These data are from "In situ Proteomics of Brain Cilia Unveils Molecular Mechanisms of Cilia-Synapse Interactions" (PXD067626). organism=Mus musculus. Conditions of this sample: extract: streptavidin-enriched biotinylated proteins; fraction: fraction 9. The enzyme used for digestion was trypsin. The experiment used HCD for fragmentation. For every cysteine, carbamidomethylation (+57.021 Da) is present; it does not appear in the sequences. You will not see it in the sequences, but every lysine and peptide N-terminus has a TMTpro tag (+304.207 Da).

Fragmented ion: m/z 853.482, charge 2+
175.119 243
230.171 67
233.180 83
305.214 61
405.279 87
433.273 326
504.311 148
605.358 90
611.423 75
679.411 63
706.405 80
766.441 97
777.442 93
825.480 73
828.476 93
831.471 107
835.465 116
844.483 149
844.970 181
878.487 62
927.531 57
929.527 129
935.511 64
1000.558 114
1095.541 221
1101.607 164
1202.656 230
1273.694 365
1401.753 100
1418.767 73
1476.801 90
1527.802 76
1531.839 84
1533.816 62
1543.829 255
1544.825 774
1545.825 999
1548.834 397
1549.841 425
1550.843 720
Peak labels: {"175.119": "y1", "611.423": "y5", "828.476": "y7", "929.527": "y8", "1000.558": "y9", "1101.607": "y10", "1202.656": "y11", "1273.694": "y12", "433.273": "b1", "504.311": "b2", "605.358": "b3", "706.405": "b4", "777.442": "b5", "878.487": "b6", "935.511": "b7", "1095.541": "b8", "1418.767": "b11", "1531.839": "b12", "405.279": "a1", "844.483": "precursor-H2O++", "844.970": "precursor-NH3++", "305.214": "whole tag"}
ID: QATTATGCPLLIR, probability 0.99
Mods: only the fixed ones; Chemical formula: C67[13C]7H129N19[15N]2O22S; Calculated mass: 1704.9517 Da; Bond coverage: 10 of 12; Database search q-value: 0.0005; From protein: Phosphatidylinositol-3-phosphate phosphatase MTMR7 (Mtmr7, Q9Z2C9); Residues: 61-73; Protein's organism: Mus musculus